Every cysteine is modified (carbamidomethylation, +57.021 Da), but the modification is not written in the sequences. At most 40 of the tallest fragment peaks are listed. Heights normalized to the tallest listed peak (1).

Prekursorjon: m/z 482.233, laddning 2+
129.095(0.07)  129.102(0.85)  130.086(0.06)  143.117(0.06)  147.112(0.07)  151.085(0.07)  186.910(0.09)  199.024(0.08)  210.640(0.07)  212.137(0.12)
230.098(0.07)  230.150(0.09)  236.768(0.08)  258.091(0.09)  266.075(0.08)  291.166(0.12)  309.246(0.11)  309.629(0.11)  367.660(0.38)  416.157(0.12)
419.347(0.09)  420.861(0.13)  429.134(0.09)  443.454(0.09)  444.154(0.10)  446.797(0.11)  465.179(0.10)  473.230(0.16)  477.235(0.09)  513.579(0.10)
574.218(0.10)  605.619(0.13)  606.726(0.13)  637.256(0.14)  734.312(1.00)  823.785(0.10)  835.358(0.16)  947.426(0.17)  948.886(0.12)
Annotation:
ion	m/z
y1-18	129.102
y1-17	130.086
y1	147.112
b2-18	212.137
b2	230.150
int. PC	258.091
y3	291.166
y7^2	367.660
int. TPCG	416.157
int. PCGE	444.154
p-18^2	473.230
y6	637.256
y7	734.312
y8	835.358
Proposed sequence: KTPCGEGSK
Confidence: 0.99
PTMs: only the fixed ones
Molecular formula: C38H66N12O15S
Calculated monoisotopic mass: 962.4491 Da
Bond coverage: 5 of 8
From protein: Small ribosomal subunit protein uS10 (RPS20, P60866)
Protein positions: 67-75
Taxon: Homo sapiens
Precursor neutral mass: 962.451 Da
Order not shown by the fragments: C4-E6, G7-S8

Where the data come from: The sample derives from Homo sapiens. Affinity purification–mass spectrometry map of protein interactors for about 400 human solute carrier transporters, each expressed as a doxycycline-inducible strep-HA-tagged bait in HEK 293 cells. This subset holds two biological replicate pulldowns of a single bait, SLC15A3. Experimental condition: strain: HEK 293 Jump In T-REx; material: cells; genotype: overexpression of strep-HA-tagged SLC15A3; treatment: doxycycline induction; dose: 1 µg/mL doxycycline; time: 24 h induction; medium: high-glucose DMEM with 10% FBS; extract: StrepTactin affinity purification. The proteins were cleaved with trypsin. Note that the data were acquired on Q Exactive with HCD fragmentation.